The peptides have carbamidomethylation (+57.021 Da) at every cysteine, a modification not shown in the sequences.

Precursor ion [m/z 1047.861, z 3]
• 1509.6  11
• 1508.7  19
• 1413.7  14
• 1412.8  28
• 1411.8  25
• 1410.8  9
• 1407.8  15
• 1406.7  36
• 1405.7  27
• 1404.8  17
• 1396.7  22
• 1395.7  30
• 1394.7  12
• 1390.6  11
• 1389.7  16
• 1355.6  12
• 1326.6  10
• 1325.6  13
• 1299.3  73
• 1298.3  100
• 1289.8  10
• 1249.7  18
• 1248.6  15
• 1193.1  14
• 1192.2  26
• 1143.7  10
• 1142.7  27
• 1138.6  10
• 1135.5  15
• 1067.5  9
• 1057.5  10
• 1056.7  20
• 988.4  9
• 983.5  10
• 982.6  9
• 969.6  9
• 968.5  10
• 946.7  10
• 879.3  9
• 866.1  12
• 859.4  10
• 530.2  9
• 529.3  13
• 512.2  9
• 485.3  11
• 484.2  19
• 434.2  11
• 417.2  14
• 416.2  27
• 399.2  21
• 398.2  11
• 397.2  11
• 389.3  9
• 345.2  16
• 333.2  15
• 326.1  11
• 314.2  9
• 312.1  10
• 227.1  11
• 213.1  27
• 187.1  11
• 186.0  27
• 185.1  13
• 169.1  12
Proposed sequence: ANFTLPDVGDFLDEVLFIELQR[Label:13C(6)15N(4)]EEADK[Label:13C(6)15N(2)] (high, 99%)
Organism: Homo sapiens
Stretches of unproven order: A1-N2, G9-D10, L12-V15, E19-K27
Assignments:
- 186.0: b2+
- 333.2: b3+
- 416.2: b4-H2O+
- 434.2: b4+
- 529.3: b5-H2O+
- 983.5: y16++
- 988.4: y8-H2O+
- 1056.7: y17++
- 1135.5: y9+
- 1142.7: y19++
- 1192.2: y20++
- 1248.6: y10+
- 1249.7: y21++
- 1298.3: y22++
- 1395.7: y11+
- 1396.7: y11+ iso1
- 1508.7: y12+
- 1509.6: y12+ iso1

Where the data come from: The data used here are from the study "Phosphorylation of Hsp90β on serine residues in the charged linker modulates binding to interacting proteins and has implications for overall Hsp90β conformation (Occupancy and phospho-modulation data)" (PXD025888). In terms of species, the sample is from Homo sapiens. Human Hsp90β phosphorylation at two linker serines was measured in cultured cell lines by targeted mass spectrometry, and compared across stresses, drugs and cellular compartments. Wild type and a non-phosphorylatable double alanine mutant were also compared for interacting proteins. Instrument = Orbitrap Fusion. The fragment scans are low resolution (about ±0.5 m/z).